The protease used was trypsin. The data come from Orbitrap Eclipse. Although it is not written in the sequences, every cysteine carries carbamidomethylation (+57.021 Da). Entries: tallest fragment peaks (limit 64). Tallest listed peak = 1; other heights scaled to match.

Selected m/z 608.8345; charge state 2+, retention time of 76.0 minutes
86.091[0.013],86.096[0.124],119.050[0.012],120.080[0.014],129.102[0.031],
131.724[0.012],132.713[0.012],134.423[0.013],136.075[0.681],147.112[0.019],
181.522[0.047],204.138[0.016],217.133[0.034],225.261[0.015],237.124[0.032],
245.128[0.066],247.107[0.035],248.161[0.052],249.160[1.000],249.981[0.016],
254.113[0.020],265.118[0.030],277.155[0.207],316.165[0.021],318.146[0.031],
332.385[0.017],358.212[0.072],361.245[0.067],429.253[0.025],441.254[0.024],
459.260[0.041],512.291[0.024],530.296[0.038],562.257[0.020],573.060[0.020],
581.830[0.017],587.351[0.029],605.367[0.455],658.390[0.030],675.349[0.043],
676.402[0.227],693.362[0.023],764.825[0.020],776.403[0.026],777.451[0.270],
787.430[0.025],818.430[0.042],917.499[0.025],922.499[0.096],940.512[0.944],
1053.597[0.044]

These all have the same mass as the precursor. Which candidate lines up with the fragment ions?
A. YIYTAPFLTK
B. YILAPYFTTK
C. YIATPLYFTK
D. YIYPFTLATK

The answer is A, YIYTAPFLTK. Matched b and y ions per candidate: 9 for A, 5 for B, 5 for C and 6 for D.

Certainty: firm, 99%
Peaks accounted for: 147.112 y1 | 248.161 y2 | 361.245 y3 | 605.367 y5 | 676.402 y6 | 777.451 y7 | 940.512 y8 | 1053.597 y9 | 277.155 b2 | 129.102 y1-H2O | 587.351 y5-H2O | 658.390 y6-H2O | 922.499 y8-H2O | 249.160 a2 | 217.133 int PF-CO | 237.124 int YT-CO | 245.128 int PF | 247.107 int YT-H2O | 265.118 int YT | 316.165 int APF | 358.212 int PFL | 429.253 int APFL | 459.260 int PFLT | 86.096 imm. L/I | 120.080 imm. F | 136.075 imm. Y